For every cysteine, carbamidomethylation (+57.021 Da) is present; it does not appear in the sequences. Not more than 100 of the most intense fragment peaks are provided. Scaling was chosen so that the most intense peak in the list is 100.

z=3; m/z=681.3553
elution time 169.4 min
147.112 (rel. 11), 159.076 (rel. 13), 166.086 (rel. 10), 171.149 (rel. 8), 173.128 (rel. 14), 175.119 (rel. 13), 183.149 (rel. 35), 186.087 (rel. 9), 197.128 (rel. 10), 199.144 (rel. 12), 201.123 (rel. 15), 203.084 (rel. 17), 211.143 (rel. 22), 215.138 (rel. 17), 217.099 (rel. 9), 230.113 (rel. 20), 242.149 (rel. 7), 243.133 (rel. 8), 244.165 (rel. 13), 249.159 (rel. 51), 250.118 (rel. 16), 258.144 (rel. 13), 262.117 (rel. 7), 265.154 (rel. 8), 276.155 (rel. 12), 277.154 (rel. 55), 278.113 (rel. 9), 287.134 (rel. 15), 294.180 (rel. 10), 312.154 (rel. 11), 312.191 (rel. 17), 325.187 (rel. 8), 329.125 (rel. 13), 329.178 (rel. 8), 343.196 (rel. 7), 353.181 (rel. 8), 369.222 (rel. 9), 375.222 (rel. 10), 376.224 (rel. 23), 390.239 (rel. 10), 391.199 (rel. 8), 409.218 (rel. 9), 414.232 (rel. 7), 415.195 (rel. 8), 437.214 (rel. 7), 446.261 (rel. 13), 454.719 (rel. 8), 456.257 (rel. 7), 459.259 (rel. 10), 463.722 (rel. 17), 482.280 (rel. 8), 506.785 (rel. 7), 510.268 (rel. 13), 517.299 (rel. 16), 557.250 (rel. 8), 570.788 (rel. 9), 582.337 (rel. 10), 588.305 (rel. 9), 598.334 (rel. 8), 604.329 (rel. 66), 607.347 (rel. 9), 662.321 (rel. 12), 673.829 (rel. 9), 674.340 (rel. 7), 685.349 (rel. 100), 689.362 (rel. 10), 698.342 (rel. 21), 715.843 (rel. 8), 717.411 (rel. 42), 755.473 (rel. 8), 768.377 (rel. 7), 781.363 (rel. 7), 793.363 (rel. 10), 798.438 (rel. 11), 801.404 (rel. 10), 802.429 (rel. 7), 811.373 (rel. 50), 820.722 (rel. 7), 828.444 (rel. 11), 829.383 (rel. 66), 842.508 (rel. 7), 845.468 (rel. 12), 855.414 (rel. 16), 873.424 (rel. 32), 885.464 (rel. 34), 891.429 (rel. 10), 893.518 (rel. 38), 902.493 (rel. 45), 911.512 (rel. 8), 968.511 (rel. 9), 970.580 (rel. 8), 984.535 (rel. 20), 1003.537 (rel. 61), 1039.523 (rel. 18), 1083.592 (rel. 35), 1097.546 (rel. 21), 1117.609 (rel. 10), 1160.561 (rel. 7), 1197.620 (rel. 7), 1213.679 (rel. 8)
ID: SALHTSTMPITGQLSAAVEK
How sure: 99%
Modifications: none; Molecular formula: C87H148N24O30S; Error: -3.6 ppm; Share of listed intensity explained: 43%; Backbone bonds with an ion: 16 of 19; Protein: Methyl-CpG-binding domain protein 3 (MBD3, O95983); Species: Homo sapiens; Order not shown by the fragments: S1-A2, L3-H4, S6-T7
Peak identities: 147.11: y1, 276.16: y2, 375.22: y3, 446.26: y4, 517.30: y5, 604.33: y6, 717.41: y7, 845.47: y8, 902.49: y9, 1003.54: y10, 1213.68: y12, 607.35: y12(2+), 159.08: b2, 409.22: b4, 510.27: b5, 698.34: b7, 829.38: b8, 415.20: b8(2+), 463.72: b9(2+), 1039.52: b10, 570.79: b11(2+), 258.14: y2-H2O, 828.44: y8-NH3, 414.23: y8-H2O(2+), 885.46: y9-NH3, 598.33: y12-H2O(2+), 811.37: b8-H2O, 454.72: b9-H2O(2+), 244.17: a3, 230.11: SAA internal, 242.15: AAV internal, 287.13: TGQ internal, 294.18: PIT-H2O internal, 312.19: PIT internal, 329.18: QLS internal, 343.20: LSAA internal

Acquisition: Sample source (organism): Homo sapiens. Experimental condition: strain: K562; treatment: none (nuclear proteome); extract: nuclear extract, FASP digest; method: label-free, SAX fractionation; fraction: SAX pH 11. Fragmentation mode: HCD.